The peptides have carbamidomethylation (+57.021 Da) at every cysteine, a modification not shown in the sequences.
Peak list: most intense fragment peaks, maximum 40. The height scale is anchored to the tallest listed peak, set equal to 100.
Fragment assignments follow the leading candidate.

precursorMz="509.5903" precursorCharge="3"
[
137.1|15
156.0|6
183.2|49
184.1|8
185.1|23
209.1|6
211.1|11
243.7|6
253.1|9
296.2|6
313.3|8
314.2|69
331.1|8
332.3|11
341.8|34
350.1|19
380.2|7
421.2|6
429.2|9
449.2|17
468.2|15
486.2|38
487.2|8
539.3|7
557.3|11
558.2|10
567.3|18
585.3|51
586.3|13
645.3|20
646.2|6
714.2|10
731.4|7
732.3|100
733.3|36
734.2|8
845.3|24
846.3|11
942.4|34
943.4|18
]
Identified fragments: y1 = 185.1, y2 = 314.2, y3 = 429.2, y4 = 558.2, y5 = 645.3, y6 = 732.3, y7 = 845.3, y8 = 942.4, b4 = 486.2, b4²⁺ = 243.7, b5 = 585.3, b6²⁺ = 341.8, y2-H2O = 296.2, y6-H2O = 714.2, b3-H2O = 331.1, b3-NH3 = 332.3, b4-H2O = 468.2, b5-H2O = 567.3, a5 = 557.3, b4 iso1 = 487.2, b5 iso1 = 586.3, y5 iso1 = 646.2, y6 iso1 = 733.3, y7 iso1 = 846.3, y8 iso1 = 943.4
Candidates, best first:
1) K[Label:13C(6)15N(2)]PDHVPISSEDER[Label:13C(6)15N(4)] (confident, 99%)
Mods: a heavy SILAC label on K1 and a heavy SILAC label on R13
Elemental formula: C51[13C]12H101N13[15N]6O24
Monoisotopic mass: 1525.7492 Da
Precursor error: -0.1 ppm
Cleavages seen: 9 of 12
Measured neutral mass: 1525.749 Da
Residues whose order the peaks leave open: K1-H4

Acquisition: The biological material was derived from Homo sapiens. Acquisition was done on Orbitrap Fusion. Fragment m/z values are accurate only to about 0.5.